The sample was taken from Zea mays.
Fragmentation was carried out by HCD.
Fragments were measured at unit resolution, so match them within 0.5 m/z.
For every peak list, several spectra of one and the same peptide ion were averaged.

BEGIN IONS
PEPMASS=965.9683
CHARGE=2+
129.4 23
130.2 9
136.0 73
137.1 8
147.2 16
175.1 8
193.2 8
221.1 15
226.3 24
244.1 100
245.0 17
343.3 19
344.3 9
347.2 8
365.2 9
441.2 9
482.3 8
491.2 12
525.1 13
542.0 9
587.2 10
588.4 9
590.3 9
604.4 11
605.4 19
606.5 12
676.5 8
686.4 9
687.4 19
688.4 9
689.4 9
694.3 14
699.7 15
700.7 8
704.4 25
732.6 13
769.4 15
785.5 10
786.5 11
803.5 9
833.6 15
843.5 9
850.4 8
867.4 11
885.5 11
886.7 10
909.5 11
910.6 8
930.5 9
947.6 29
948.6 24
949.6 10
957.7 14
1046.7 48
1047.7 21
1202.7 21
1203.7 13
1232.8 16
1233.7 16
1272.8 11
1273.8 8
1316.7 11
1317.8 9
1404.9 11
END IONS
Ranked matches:
* YGYGSSNGVVNTQNFVPK | 99%
Calculated mass: 1929.9221 Da
Matched intensity: 43%
Cleavages seen: 12 of 17
Order not shown by the fragments: Y1-G2, Y3-G4, T12-Q13, N14-F15
Ion assignments:
y(1)+: 147.2
y(2)+: 244.1
y(3)+: 343.3
y(5)+: 604.4
y(7)+: 833.6
y(8)+: 947.6
y(9)+: 1046.7
y(11)+: 1202.7
y(12)+: 1316.7
b(2)+: 221.1
b(4)+: 441.2
b(8)+: 786.5
b(9)+: 885.5
y(2)-H2O+: 226.3
y(8)-NH3+: 930.5
b(8)-NH3+: 769.4
b(9)-H2O+: 867.4
a(2)+: 193.2
y(9)+ iso1: 1047.7
y(11)+ iso1: 1203.7
y(12)+ iso1: 1317.8